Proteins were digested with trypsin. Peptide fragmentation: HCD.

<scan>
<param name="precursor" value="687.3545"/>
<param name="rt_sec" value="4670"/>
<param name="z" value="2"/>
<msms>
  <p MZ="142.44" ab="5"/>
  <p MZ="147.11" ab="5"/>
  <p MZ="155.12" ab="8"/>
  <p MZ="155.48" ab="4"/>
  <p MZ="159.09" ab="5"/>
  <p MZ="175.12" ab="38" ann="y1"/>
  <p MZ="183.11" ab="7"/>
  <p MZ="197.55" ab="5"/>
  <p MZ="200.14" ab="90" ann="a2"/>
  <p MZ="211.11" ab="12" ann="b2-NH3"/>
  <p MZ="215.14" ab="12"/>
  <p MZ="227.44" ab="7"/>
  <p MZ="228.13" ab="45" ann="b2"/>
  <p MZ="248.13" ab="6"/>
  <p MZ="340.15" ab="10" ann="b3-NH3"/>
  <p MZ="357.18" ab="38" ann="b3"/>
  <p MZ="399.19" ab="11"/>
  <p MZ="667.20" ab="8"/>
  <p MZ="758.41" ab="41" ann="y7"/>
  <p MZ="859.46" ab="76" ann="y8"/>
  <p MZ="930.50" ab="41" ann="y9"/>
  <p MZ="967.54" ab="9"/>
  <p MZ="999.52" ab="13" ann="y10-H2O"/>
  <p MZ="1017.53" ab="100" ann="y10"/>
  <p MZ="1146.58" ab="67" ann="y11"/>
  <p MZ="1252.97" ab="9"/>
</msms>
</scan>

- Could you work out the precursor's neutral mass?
  1372.694 Da, from (m/z − 1.00728) × 2.

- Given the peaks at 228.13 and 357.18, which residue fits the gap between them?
  Between the peaks lies a gap of 129.05, matching glutamate (E), for which the residue mass is 129.04.

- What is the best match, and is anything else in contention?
  NLESATGAQVLDR
Certainty: very high

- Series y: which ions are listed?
  y1, y7, y8, y9, y10 and y11.

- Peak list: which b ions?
  b2 and b3.

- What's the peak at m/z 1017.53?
  The identity of the m/z 1017.53 peak is y10: the last 10 residues (SATGAQVLDR), charge 1+.